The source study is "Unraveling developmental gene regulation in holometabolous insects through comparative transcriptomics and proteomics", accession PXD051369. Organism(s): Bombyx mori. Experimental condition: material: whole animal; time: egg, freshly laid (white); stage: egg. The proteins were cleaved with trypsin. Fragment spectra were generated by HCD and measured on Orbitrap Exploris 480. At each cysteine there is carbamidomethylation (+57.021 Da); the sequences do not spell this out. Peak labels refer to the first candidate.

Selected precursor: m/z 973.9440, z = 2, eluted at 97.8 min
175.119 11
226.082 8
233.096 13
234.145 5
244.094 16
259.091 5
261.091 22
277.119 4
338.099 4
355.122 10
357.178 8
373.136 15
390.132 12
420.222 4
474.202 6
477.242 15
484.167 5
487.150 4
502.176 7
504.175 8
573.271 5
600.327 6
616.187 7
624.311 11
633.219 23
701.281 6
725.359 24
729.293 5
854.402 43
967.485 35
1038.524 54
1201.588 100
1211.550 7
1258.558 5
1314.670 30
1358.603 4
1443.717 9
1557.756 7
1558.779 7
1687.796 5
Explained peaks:
y11: 1201.59
y10: 1038.52
y8: 854.40
y9: 967.49
y12: 1314.67
y7: 725.36
b5: 633.22
b2: 261.09
internal-EN: 244.09
internal-EEN: 373.14
y5: 477.24
a2: 233.10
b3: 390.13
y6: 624.31
y1: 175.12
internal-EEN-H2O: 355.12
y13: 1443.72
internal-EN-H2O: 226.08
internal-NEI: 357.18
b4: 504.18
b5-NH3: 616.19
internal-EENE: 502.18
y14: 1557.76
internal-EE: 259.09
y4: 420.22
b4-NH3: 487.15
First choice: MEENEIYAIETFGSTGR, 0.99
Modified residues: none
Calculated monoisotopic mass: 1945.8728 Da
Precursor mass error: +0.4 ppm
Share of listed intensity explained: 87%
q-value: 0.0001
Organism: Bombyx mori
Measured neutral mass: 1945.873 Da
Stretches of unproven order: M1-E2, S14-G16